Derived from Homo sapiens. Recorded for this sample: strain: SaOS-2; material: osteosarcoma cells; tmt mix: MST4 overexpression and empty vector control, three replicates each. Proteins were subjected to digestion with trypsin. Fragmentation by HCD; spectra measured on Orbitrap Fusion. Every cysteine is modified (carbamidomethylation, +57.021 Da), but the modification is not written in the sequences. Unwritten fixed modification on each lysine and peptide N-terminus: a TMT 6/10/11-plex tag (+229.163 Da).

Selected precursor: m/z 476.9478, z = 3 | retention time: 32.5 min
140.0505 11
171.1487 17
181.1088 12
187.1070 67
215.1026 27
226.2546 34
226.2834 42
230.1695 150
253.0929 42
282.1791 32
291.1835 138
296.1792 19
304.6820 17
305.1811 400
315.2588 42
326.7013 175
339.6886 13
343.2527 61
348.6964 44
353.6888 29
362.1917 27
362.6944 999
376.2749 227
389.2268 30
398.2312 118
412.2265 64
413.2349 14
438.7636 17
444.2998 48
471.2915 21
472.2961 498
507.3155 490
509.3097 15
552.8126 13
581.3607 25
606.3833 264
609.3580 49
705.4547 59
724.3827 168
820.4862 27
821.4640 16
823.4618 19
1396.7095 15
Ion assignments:
ion	m/z
y1 +K	376.2749
y2 +M	507.3155
y3 +V	606.3833
y4 +V	705.4547
y5 +D	820.4862
b1 +I	343.2527
b2 +E	472.2961
b3 +H	609.3580
b3++	305.1811
b4 +D	724.3827
b4++	362.6944
b5++ +V	412.2265
b3-H2O++	296.1792
b4-H2O++	353.6888
a1	315.2588
a2	444.2998
a3	581.3607
DV-CO internal	187.1070
DV internal	215.1026
HD internal	253.0929
tag ion	230.1695
Possible sequences:
1. IEHDVVMK [confident, 99%]
Molecular formula: C58[13C]8H111N13[15N]2O17S | Monoisotopic mass: 1427.8212 Da | Mass error: +0.2 ppm | Bond coverage: 7 of 7 | Protein: Leydig cell tumor 10 kDa protein homolog (C19orf53, Q9UNZ5) | Residues: 61-68 | Precursor neutral mass: 1427.822 Da | Order not shown by the fragments: none